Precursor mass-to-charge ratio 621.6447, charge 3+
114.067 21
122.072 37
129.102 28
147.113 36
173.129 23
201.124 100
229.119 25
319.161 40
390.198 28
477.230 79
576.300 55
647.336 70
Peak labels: y1 +K at 147.113, y3 +GD at 319.161, y4 +A at 390.198, y5 +S at 477.230, y6 +V at 576.300, y7 +A at 647.336, y1-H2O at 129.102, int. SL-CO at 173.129, int. SL at 201.124, int. DI at 229.119
Suggested sequence: GDIVMTQSPSSLAVSAGDK (confidence 90%)
Mods: none | Elemental formula: C77H131N21O30S | Calculated monoisotopic mass: 1861.9091 Da | Error: +1.7 ppm | Matched intensity: 89% | Backbone bonds with an ion: 6 of 18 | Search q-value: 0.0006 | Taxon: Rattus norvegicus | Residues whose order the peaks leave open: G1-L12, G17-D18

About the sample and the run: The sample is from Rattus norvegicus. Scent marks, urine or clitoral gland extracts diluted in 25 mM ammonium bicarbonate, in-solution trypsin digestion; nanoLC C18 (50 cm) 3-40% acetonitrile gradient, Q Exactive or Q Exactive HF, DDA top-10 HCD, label-free quantification. Sample conditions: method: nanoLC-MS/MS, data-dependent acquisition, label-free. enzyme=trypsin.